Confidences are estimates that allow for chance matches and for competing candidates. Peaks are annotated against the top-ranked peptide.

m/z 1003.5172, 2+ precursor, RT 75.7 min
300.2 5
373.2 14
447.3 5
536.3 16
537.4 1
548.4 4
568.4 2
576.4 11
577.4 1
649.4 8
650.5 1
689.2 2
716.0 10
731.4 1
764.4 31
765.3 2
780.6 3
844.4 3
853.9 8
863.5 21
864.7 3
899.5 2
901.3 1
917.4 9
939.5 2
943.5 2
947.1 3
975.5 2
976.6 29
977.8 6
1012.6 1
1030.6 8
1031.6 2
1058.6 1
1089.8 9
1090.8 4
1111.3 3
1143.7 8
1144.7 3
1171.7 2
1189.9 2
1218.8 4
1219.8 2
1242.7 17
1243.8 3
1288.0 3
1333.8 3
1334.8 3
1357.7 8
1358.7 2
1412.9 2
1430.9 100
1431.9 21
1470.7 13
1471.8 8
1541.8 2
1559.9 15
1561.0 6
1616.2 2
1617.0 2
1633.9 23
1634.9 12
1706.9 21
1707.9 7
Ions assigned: y(3)+ at 373.2 | y(4)+ at 536.3 | y(5)+ at 649.4 | y(6)+ at 764.4 | y(7)+ at 863.5 | y(8)+ at 976.6 | y(9)+ at 1089.8 | y(10)+ at 1218.8 | y(11)+ at 1333.8 | y(12)+ at 1430.9 | y(12)++ at 716.0 | y(13)+ at 1559.9 | y(13)++ at 780.6 | y(14)+ at 1706.9 | y(14)++ at 853.9 | y(15)++ at 947.1 | b(2)+ at 300.2 | b(3)+ at 447.3 | b(4)+ at 576.4 | b(7)+ at 917.4 | b(8)+ at 1030.6 | b(9)+ at 1143.7 | b(10)+ at 1242.7 | b(11)+ at 1357.7 | b(12)+ at 1470.7 | b(13)+ at 1633.9 | y(13)-H2O+ at 1541.8 | b(7)-H2O+ at 899.5 | b(8)-H2O+ at 1012.6 | a(4)+ at 548.4 | y(4)+ M+1 at 537.4 | b(4)+ M+1 at 577.4 | y(5)+ M+1 at 650.5 | y(6)+ M+1 at 765.3 | y(8)+ M+1 at 977.8 | b(8)+ M+1 at 1031.6 | y(9)+ M+1 at 1090.8 | b(9)+ M+1 at 1144.7 | y(10)+ M+1 at 1219.8 | b(10)+ M+1 at 1243.8 | y(11)+ M+1 at 1334.8 | b(11)+ M+1 at 1358.7 | y(12)+ M+1 at 1431.9 | b(12)+ M+1 at 1471.8 | y(13)+ M+1 at 1561.0 | b(13)+ M+1 at 1634.9 | y(14)+ M+1 at 1707.9
Best hit: LWFEPDEIIVDLYPTR - 0.99
Modifications: none
Chemical formula: C96H140N20O27
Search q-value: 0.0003
Precursor neutral mass: 2005.020 Da
Stretches of unproven order: P14-R16

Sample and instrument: The sample: run type: fraction series; organism: Methanosaeta and Candidatus Velamenicoccus archaeovorus (enrichment culture); material: cells; medium: methanogenic medium with limonene as carbon source; fraction: gel slice 10. Protease for the digest: trypsin. MS/MS on LTQ Orbitrap Velos, fragmentation by CID. Fragment tolerance: 0.5 m/z.